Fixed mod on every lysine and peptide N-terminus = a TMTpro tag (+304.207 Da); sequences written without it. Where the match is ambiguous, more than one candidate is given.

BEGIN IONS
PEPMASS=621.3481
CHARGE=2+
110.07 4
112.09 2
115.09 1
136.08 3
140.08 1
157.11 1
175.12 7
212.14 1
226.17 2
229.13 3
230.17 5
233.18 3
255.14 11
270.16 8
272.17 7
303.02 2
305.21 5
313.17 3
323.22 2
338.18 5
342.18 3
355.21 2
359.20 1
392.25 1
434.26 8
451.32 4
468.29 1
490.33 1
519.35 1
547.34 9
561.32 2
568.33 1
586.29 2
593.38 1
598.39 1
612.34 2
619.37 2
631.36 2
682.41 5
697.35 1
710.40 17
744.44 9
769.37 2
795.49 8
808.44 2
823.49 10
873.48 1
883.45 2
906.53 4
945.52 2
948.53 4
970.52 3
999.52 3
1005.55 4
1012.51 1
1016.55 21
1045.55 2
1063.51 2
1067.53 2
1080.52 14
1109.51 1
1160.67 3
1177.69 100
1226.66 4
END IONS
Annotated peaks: [(175.12, "y1"), (272.17, "y2"), (808.44, "y6"), (434.26, "b1"), (547.34, "b2"), (710.40, "b3"), (823.49, "b4"), (970.52, "b5"), (157.11, "y1-18"), (255.14, "y2-17"), (355.21, "y3-64"), (468.29, "y4-64"), (631.36, "y5-64"), (744.44, "y6-64"), (906.53, "b5-64"), (519.35, "a2"), (682.41, "a3"), (795.49, "a4"), (612.34, "precursor-18^2"), (112.09, "immonium R-17"), (136.08, "immonium Y"), (305.21, "tag ion")]
Top hit: ELYIM(ox)PR
Confidence: 99%
Could also be: none found
Formula: C50[13C]7H93N11[15N]2O15S
Calculated monoisotopic mass: 1240.6810 Da
Explained intensity: 34%
Bond coverage: 6 of 6
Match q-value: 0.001
Source protein: Surfeit locus protein 1 (Surf1, P09925)
Location: 138-144
Organism: Mus musculus
Neutral mass: 1240.682 Da
Stretches of unproven order: none

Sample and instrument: Organism: Mus musculus. Recorded for this sample: strain: C57BL/6J; genotype: wild type; mixed in run: ages 6, 15, 24 and 30 months. The proteins underwent trypsin digestion. Instrument: Orbitrap Fusion Lumos.